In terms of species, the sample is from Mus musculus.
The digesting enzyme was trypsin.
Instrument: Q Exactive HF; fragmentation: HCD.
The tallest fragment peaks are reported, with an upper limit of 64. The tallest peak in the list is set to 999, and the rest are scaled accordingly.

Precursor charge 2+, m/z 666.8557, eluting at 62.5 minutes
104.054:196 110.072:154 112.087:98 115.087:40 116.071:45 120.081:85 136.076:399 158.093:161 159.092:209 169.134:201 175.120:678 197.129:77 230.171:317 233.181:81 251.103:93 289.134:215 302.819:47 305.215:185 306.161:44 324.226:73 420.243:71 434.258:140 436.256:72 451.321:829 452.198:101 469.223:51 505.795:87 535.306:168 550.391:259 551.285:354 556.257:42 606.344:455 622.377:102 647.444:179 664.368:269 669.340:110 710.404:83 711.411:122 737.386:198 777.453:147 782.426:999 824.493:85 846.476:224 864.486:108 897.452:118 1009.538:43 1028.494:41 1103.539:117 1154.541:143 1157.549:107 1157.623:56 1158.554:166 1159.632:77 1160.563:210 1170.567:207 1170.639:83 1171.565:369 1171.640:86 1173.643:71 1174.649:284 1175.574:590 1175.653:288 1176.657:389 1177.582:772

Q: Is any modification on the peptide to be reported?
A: Yes, this peptide carries a TMTpro tag on the N-terminus.

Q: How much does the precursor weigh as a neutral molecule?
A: By the relation M = (m/z − 1.00728) × 2, M is 1331.697 Da.

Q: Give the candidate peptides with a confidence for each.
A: [TMTpro]-MDILSYMR
Match confidence: very high
Alternative assignments: -

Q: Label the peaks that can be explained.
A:
* 782.426 = y6
* 175.120 = y1
* 136.076 = immonium Y
* 551.285 = b2
* 664.368 = b3
* 846.476 = b5-H2O
* 289.134 = y2-NH3
* 104.054 = immonium M
* 305.215 = whole tag
* 158.093 = y1-NH3
* 777.453 = b4
* 897.452 = y7
* 669.340 = y5
* 864.486 = b5
* 452.198 = y3-NH3
* 112.087 = immonium R-NH3
* 436.256 = b1
* 469.223 = y3
* 306.161 = y2
* 1009.538 = b6-H2O
* 556.257 = y4

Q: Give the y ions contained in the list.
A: y1, y2, y3, y4, y5, y6 and y7.

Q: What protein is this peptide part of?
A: Glutathione peroxidase 3 (Gpx3, P46412), residues 209 to 216.

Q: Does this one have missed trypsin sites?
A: The peptide contains none.